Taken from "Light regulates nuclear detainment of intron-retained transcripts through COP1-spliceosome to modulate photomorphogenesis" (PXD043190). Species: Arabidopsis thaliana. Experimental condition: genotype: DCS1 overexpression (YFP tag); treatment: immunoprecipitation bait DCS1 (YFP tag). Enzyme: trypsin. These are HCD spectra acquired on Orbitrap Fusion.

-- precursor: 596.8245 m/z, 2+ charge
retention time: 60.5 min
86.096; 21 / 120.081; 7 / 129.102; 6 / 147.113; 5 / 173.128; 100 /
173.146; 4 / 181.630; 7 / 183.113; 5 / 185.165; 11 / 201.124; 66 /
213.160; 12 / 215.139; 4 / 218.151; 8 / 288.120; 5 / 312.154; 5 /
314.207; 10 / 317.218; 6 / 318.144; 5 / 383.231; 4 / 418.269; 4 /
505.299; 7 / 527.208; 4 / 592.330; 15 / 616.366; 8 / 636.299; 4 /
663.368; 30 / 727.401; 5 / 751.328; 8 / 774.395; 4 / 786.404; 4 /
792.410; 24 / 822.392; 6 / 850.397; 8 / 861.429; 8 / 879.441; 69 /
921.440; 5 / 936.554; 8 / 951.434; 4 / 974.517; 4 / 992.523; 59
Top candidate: SILSEASSTVAK
How sure: 0.99
Runners-up: none in contention
PTMs: none
Elemental formula: C50H89N13O20
Precursor error: -0.2 ppm
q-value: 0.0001
Neutral mass: 1191.634 Da
Order not fixed by the main ion series: S1-I2
Matched peaks: 86.096 [L/I immonium], 129.102 [y1-18], 147.113 [y1], 173.128 [a2], 183.113 [b2-18], 201.124 [b2], 218.151 [y2], 288.120 [SEA internal], 314.207 [b3], 317.218 [y3], 383.231 [b4-18], 418.269 [y4], 505.299 [y5], 592.330 [y6], 663.368 [y7], 774.395 [y8-18], 792.410 [y8], 861.429 [y9-18], 879.441 [y9], 974.517 [y10-18], 992.523 [y10]